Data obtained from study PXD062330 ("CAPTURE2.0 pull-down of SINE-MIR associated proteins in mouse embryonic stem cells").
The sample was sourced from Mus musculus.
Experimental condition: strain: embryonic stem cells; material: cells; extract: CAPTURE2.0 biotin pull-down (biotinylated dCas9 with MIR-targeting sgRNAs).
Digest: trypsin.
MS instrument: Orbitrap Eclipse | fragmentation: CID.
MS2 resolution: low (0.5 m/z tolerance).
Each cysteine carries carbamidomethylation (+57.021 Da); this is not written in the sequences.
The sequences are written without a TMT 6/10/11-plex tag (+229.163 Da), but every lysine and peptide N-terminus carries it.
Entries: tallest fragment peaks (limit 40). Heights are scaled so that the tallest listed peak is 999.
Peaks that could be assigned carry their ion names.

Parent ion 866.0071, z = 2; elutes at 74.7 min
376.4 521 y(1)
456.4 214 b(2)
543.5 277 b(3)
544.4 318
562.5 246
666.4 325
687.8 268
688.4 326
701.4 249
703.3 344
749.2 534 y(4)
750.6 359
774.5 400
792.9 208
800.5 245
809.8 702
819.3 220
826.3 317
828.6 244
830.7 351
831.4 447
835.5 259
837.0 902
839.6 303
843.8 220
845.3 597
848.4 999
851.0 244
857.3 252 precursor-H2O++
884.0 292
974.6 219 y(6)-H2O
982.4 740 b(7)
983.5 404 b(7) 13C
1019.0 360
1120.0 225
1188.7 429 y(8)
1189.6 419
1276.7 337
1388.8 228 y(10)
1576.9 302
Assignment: LLSPVQDLEMK
How sure: probable, 95%
PTMs: only the fixed ones | Error: -3.3 ppm | Intensity explained: 26% | Bond coverage: 5 of 10 | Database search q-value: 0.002 | Protein: Lysine-specific demethylase 5B (Kdm5b, Q80Y84) | Protein positions: 1167-1177 | Species: Mus musculus | Residues whose order the peaks leave open: P4-D7, L8-M10